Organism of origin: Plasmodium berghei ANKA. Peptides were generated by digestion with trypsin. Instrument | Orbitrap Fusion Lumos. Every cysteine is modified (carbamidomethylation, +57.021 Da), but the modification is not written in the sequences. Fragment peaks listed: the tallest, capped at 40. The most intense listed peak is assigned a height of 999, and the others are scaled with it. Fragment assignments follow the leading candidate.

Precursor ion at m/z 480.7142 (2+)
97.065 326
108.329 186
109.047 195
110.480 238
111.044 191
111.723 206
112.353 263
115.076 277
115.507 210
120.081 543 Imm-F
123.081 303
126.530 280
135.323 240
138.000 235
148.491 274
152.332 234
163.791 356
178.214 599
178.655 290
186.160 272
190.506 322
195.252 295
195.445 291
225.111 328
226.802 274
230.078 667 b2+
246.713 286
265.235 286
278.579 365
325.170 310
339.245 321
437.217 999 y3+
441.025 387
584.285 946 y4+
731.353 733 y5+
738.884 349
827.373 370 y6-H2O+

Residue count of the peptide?
Its length is 7 residues.

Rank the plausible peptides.
DNFFFDR (0.90)

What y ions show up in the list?
y3, y4 and y5.

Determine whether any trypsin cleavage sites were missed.
None were missed.

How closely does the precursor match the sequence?
Calculated m/z 480.7141 implies an error of +0.1 ppm.

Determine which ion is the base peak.
The ion y3+ gives the peak at m/z 437.217; it corresponds to the last 3 residues (FDR), charge 1+.